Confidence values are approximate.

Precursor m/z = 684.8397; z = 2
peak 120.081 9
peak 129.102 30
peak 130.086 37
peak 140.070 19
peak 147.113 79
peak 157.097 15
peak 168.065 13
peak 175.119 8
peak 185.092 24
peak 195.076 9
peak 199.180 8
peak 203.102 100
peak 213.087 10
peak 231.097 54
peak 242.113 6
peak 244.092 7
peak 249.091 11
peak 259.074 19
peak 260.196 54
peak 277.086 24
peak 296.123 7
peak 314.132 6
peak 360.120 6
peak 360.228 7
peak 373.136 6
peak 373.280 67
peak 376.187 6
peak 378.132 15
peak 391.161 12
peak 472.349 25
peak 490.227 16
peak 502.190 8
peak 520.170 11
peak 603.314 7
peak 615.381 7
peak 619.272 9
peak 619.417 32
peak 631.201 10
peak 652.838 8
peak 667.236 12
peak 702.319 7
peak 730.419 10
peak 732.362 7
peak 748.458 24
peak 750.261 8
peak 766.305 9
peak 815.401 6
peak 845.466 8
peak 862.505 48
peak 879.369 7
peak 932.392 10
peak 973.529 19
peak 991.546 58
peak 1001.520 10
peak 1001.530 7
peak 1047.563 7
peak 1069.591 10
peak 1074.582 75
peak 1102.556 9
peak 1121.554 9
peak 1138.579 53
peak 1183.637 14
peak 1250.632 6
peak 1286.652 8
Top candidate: TEM[Oxidation]ENEFVLIK (prob. 99%)
Modifications: oxidation on M3
Error: +0.4 ppm
Matched intensity: 77%
Bonds covered: 9 of 10
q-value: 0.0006
Observed mass: 1367.665 Da
Peak identities: 147.11: y1, 260.20: y2, 373.28: y3, 472.35: y4, 619.42: y5, 748.46: y6, 862.51: y7, 991.55: y8, 1138.58: y9, 231.10: b2, 378.13: b3, 750.26: b6, 129.10: y1-H2O, 130.09: y1-NH3, 973.53: y8-H2O, 1074.58: y9-CH4SO, 1121.55: y9-NH3, 213.09: b2-H2O, 314.13: b3-CH4SO, 360.12: b3-H2O, 932.39: b8-CH4SO, 203.10: a2, 652.84: parent-CH4SO 2+, 244.09: int. EN, 249.09: int. EM[Oxidation]-CO, 259.07: int. EM[Oxidation]-H2O, 277.09: int. EM[Oxidation], 360.23: int. FVL, 373.14: int. ENE, 376.19: int. EFV, 391.16: int. NEF, 490.23: int. NEFV, 520.17: int. EM[Oxidation]EN, 120.08: imm(F)

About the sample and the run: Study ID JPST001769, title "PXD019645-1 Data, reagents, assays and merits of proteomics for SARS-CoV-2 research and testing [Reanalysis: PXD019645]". The digest was prepared with trypsin. Note that the instrument was Orbitrap Fusion Lumos.